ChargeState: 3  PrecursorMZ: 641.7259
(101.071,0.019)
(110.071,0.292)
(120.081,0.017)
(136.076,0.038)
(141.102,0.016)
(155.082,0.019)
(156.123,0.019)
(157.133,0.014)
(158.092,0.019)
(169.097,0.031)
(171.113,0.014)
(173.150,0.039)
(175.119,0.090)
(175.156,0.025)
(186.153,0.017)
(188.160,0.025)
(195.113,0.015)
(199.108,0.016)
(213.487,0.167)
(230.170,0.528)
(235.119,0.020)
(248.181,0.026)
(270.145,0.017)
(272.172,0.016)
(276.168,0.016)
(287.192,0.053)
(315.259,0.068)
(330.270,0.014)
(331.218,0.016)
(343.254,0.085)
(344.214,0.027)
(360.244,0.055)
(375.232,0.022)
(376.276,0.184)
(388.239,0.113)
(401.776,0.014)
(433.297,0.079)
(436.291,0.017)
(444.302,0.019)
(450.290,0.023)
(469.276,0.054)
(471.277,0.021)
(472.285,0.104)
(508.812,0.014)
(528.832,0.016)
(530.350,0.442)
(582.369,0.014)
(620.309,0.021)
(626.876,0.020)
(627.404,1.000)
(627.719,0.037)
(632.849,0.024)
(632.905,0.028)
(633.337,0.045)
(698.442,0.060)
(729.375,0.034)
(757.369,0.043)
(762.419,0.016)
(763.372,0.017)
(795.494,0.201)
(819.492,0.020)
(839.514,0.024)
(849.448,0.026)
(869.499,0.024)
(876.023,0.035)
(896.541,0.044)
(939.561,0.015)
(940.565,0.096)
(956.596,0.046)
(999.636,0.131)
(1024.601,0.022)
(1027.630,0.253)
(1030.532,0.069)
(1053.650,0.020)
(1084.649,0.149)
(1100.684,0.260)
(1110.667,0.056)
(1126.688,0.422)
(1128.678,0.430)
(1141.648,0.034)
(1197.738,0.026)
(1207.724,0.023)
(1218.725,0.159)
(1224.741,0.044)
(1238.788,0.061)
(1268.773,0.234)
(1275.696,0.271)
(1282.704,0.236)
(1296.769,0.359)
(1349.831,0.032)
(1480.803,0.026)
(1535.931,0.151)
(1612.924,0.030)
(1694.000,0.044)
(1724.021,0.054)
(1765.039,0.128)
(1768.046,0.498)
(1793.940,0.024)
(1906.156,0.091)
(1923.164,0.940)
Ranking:
#1 (tmt)-GTPGK(tmt)GATPAPPGK(tmt), near certain
Mods: a TMT 6/10/11-plex tag on the N-terminus, a TMT 6/10/11-plex tag on K5 and a TMT 6/10/11-plex tag on K14; Elemental formula: C78[13C]12H150N19[15N]3O23; Calculated mass: 1922.1558 Da; Error: +0.0 ppm; Matched intensity: 56%; Cleavages seen: 11 of 13; Order taken from the database: P3-K5
Fragment assignments: tag ion (230.17), int. ATP (270.15), b1 (287.19), a2 (360.24), y1 (376.28), b2 (388.24), y2 (433.30), b5^2+ (450.29), y3 (530.35), y4 (627.40), y5 (698.44), y6 (795.49), y7 (896.54), b6-NH3 (939.56), b6 (956.60), a7 (999.64), y9 (1024.60), b7 (1027.63), a8 (1100.68), b8-H2O (1110.67), b8 (1128.68), b9-H2O (1207.72), a10 (1268.77), b10 (1296.77), y12 (1535.93), precursor (1923.16)

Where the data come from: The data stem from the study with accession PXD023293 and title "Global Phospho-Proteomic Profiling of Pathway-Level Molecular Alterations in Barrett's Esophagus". Material from Homo sapiens was analysed. Sample conditions: material: esophageal biopsy; multiplexed: Barrett's esophagus, paired adjacent normal and non-Barrett's control biopsies. enzyme=trypsin. The measurements were made on Q Exactive HF-X. Fragments with a clear isotope pattern were recalculated as singly charged ions.